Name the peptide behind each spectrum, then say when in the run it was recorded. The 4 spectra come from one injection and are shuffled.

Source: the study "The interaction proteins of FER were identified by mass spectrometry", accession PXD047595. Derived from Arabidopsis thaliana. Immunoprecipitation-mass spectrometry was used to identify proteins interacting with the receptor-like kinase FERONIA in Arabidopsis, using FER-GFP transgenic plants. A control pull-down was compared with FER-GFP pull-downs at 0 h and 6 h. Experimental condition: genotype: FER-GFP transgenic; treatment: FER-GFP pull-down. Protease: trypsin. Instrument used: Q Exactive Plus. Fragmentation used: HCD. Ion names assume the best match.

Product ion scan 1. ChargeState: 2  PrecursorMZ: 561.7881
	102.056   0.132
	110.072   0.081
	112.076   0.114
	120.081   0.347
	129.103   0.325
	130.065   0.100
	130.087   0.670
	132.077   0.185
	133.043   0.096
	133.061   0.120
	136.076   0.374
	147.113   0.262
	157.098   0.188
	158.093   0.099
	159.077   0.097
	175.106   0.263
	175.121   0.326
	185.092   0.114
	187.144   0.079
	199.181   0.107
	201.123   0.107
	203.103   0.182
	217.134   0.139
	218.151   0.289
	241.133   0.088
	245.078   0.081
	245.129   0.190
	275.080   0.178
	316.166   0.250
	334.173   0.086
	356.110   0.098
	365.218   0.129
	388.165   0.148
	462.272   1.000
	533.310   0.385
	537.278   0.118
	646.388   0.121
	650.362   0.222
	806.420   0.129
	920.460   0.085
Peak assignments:
- y1 +K, 147.11
- y2 +A, 218.15
- y3 +F, 365.22
- y4 +P, 462.27
- y5 +A, 533.31
- y6 +L, 646.39
- y7 +C(cam), 806.42
- y8 +N, 920.46
- b2 +TT, 203.10
- y1-H2O, 129.10
- y1-NH3, 130.09
- y2-NH3, 201.12
- b2-H2O, 185.09
- a2, 175.11
- PF-CO internal, 217.13
- PF internal, 245.13
- NC(cam) internal, 275.08
- APF internal, 316.17
- NC(cam)L internal, 388.17
- imm F, 120.08
- imm C(cam), 133.04
Ranking:
  TTNC(cam)LAPFAK, 90%
tR = 57.6 min

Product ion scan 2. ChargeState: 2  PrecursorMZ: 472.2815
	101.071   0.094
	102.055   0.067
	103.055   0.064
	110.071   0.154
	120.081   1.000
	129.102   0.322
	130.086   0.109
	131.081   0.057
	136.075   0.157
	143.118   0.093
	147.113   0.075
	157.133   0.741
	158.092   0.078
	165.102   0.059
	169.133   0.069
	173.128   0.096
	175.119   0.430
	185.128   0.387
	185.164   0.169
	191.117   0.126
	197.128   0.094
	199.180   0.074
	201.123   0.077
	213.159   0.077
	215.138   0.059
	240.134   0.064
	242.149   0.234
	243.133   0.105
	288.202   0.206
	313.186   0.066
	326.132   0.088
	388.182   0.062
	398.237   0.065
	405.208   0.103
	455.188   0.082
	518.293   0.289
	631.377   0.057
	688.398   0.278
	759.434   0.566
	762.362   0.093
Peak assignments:
- y1 +R, 175.12
- y3 +TE, 405.21
- y4 +I, 518.29
- y5 +I, 631.38
- y6 +G, 688.40
- y7 +A, 759.43
- b2 +AL, 185.13
- b4 +AG, 313.19
- y1-NH3, 158.09
- y3-NH3, 388.18
- a2, 157.13
- IT-H2O internal, 197.13
- IT internal, 215.14
- LAG internal, 242.15
- imm E, 102.06
Ranking:
  ALAGIITER, 99%
tR = 63.4 min

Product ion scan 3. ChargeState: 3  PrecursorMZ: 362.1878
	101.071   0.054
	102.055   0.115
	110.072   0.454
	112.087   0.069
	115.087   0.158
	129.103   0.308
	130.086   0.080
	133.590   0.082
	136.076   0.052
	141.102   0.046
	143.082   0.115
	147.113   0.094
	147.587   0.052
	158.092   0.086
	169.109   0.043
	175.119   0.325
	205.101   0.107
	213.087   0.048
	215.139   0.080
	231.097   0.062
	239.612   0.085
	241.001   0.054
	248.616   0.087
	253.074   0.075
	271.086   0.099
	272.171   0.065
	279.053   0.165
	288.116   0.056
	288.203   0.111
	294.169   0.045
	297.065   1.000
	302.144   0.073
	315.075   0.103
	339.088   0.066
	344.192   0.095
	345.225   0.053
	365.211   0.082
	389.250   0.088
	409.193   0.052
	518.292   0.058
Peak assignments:
- y1 +R, 175.12
- y2 +I, 288.20
- y3 +T, 389.25
- y4 +E, 518.29
- b2 +RH, 294.17
- b2^2, 147.59
- b3 +D, 409.19
- b3^2, 205.10
- b4^2 +S, 248.62
- y1-NH3, 158.09
- b4-H2O^2, 239.61
- SAE internal, 288.12
- imm E, 102.06
- imm H, 110.07
- imm R-NH3, 112.09
Ranking:
  RHDSAETIR, 99%
tR = 17.6 min

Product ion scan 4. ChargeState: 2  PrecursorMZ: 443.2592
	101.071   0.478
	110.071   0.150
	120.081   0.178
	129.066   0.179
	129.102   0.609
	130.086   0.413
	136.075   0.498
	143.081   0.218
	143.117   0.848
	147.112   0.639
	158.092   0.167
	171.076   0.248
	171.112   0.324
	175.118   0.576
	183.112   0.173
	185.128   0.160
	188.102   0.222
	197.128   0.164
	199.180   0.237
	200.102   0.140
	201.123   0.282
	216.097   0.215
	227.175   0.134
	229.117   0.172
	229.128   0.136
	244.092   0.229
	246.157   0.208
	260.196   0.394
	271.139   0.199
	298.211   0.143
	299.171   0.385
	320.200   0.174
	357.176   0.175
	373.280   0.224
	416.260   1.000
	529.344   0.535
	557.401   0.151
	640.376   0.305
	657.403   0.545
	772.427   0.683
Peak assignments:
- y1 +R, 175.12
- y2 +A, 246.16
- y4 +GI, 416.26
- y5 +L, 529.34
- y6 +Q, 657.40
- y7 +D, 772.43
- b2 +ID, 229.12
- b3 +Q, 357.18
- y1-NH3, 158.09
- y2-NH3, 229.13
- a2, 201.12
- QLG internal, 299.17
- imm Q, 101.07
Ranking:
  IDQLGIAR, 99%
tR = 49.9 min